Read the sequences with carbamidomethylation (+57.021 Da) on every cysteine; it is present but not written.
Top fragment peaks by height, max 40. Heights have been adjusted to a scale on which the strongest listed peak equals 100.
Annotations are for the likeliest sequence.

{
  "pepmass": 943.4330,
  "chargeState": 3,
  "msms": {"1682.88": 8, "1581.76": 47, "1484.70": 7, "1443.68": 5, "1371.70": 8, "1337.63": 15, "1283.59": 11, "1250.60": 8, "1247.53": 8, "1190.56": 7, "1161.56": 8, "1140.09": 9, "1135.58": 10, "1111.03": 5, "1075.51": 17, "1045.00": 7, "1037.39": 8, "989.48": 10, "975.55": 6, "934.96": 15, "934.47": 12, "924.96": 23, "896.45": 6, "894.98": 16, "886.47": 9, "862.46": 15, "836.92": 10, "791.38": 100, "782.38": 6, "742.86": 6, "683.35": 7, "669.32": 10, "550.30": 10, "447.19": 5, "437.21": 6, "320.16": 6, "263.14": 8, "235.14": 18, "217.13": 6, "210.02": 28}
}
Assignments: {"a2": 235.14, "b2": 263.14, "b3": 320.16, "int. PFSD": 447.19, "y11++": 669.32, "y12++": 742.86, "y13-H2O++": 782.38, "y13++": 791.38, "y7": 862.46, "y15++": 896.45, "y16++": 924.96, "y8": 975.55, "y17++": 989.48, "b9": 1037.39, "y18-NH3++": 1045.00, "y9": 1135.58, "b11": 1247.53, "y10": 1250.60, "y22++": 1283.59, "y11": 1337.63, "y12": 1484.70, "y13": 1581.76}
Best match: VYGECNQEGPIPFSDCLSTEKLER (99%)
Mods: only the fixed ones | Formula: C120H186N32O43S2 | Monoisotopic mass: 2827.2793 Da | Error: -0.8 ppm | Bonds covered: 12 of 23 | Source protein: Serine/threonine-protein kinase haspin (Haspin, Q9Z0R0) | Location: 419-442 | Measured neutral mass: 2827.277 Da | Order not fixed by the main ion series: V1-Y2, E4-Q7, P10-I11, S18-R24

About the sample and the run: Source organism: Mus musculus. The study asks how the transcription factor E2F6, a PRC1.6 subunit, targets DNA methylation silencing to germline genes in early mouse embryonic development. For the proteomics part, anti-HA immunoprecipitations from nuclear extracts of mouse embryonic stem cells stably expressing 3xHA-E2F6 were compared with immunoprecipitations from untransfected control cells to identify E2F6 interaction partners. Spectra were acquired on Q Exactive Plus.